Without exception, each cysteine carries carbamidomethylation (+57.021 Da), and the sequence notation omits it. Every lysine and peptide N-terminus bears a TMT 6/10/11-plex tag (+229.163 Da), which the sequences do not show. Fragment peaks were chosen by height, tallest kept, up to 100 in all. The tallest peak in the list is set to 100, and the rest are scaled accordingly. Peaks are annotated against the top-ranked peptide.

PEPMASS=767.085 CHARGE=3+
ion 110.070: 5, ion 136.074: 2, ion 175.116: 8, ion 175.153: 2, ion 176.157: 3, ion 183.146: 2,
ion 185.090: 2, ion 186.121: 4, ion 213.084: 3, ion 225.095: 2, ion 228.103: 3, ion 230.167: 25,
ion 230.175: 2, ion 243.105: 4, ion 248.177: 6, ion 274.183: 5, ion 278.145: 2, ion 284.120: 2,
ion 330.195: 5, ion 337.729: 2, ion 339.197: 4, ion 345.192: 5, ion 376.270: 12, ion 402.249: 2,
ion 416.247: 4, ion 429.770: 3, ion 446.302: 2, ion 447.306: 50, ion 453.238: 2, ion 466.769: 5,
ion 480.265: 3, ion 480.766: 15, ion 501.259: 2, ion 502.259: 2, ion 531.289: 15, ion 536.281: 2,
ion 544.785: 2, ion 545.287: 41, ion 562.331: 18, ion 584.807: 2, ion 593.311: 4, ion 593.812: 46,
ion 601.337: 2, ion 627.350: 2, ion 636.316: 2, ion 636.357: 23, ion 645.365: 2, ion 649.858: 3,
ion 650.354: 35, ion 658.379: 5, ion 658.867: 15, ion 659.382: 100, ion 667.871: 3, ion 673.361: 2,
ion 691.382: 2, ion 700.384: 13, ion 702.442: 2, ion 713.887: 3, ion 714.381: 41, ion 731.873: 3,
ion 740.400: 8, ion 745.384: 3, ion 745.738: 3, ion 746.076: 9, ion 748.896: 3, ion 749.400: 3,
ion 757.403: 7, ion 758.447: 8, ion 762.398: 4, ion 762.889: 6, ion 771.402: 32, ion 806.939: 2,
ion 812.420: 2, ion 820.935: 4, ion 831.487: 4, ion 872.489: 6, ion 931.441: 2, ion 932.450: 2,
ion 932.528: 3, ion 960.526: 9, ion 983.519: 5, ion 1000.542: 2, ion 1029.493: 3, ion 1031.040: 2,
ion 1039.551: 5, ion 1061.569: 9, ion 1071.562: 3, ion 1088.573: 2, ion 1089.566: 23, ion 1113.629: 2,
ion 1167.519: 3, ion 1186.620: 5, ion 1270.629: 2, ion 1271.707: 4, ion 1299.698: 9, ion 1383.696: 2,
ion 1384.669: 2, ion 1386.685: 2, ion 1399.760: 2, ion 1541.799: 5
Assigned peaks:
int. PD-CO 185.090
int. PD 213.084
whole tag 230.167
int. QN 243.105
int. PDA 284.120
y4++ 330.195
int. PLQ 339.197
b1 345.192
y1 376.270
b3++ 416.247
y2 447.306
int. PLQN 453.238
b4++ 480.766
b5-H2O++ 536.281
b5++ 545.287
y3 562.331
b6-H2O++ 584.807
b6++ 593.812
b7++ 650.354
y4 659.382
b2 702.442
b8++ 714.381
int. KEEE 745.384
y5 758.447
b9-H2O++ 762.398
b9-NH3++ 762.889
b9++ 771.402
b10-NH3++ 812.420
b10++ 820.935
b3 831.487
y6 872.489
a4 932.528
b4 960.526
y7-NH3 983.519
y7 1000.542
a5 1061.569
b5-H2O 1071.562
b5 1089.566
y8 1113.629
b6 1186.620
a7 1271.707
b7 1299.698
b9 1541.799
Proposed peptides:
* DKEEEPLQNVPDAK (confidence 99%)
PTMs: only the fixed ones
Formula: C92[13C]12H170N21[15N]3O33
Theoretical neutral mass: 2298.2676 Da
Bond coverage: 13 of 13
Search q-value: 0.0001
From protein: Phosphatidylinositol 4-phosphate 5-kinase type-1 beta (Pip5k1b, P70181)
Residues: 282-295
Organism: Mus musculus
Observed mass: 2298.233 Da
Order taken from the database: none

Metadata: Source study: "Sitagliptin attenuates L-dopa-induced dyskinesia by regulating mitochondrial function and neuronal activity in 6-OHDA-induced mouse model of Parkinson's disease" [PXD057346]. The sample analysed here came from Mus musculus. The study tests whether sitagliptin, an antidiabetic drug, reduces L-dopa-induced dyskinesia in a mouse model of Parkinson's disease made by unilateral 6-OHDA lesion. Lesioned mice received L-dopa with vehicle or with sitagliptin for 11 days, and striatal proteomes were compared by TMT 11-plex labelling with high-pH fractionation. Digestion was done with trypsin. Acquired on Orbitrap Exploris 240 with HCD.